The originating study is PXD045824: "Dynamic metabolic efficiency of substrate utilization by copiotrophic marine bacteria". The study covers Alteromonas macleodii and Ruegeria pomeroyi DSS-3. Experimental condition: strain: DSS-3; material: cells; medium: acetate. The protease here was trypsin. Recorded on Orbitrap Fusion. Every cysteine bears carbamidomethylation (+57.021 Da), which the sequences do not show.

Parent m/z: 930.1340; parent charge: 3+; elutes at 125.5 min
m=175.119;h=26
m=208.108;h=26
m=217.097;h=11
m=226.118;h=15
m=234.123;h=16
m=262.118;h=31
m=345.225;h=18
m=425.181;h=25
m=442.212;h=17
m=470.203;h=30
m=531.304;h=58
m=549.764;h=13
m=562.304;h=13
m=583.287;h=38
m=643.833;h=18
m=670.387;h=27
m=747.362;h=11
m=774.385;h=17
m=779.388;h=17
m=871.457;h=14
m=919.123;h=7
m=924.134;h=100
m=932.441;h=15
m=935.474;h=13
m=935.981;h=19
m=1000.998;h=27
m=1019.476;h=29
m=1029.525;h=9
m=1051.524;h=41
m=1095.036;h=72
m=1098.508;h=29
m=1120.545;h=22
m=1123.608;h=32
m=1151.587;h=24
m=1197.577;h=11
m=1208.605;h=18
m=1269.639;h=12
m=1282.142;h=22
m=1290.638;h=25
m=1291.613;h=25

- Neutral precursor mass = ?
  Evaluating 3 × (m/z − 1.00728) gives 2787.380 Da.

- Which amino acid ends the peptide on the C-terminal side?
  Arginine, symbol R.

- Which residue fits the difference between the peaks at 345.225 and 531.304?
  The distance between the peaks is 186.079, which fits the residue mass of tryptophan (W), 186.079.

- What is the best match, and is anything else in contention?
  QPFNLSTMQLAAAEAAVRDQDWVAR (99%)

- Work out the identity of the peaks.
  y1 = 175.119 | b2-H2O = 208.108 | b2 = 226.118 | int FN-CO = 234.123 | int FN = 262.118 | y3 = 345.225 | b4-NH3 = 470.203 | y4 = 531.304 | b5-NH3 = 583.287 | y11 2+ = 643.833 | y6 = 774.385 | y14 2+ = 779.388 | y16 2+ = 871.457 | parent-H2O 3+ = 924.134 | y17 2+ = 935.474 | y17 2+ isotope = 935.981 | y18 2+ = 1000.998 | y19 2+ = 1051.524 | y20 2+ = 1095.036 | b21-H2O 2+ = 1120.545 | y21 2+ = 1151.587 | y22 2+ = 1208.605 | y11-NH3 = 1269.639 | y23 2+ = 1282.142

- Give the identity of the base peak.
  Assignment for m/z 924.134: parent-H2O 3+, i.e. the whole peptide after loss of water.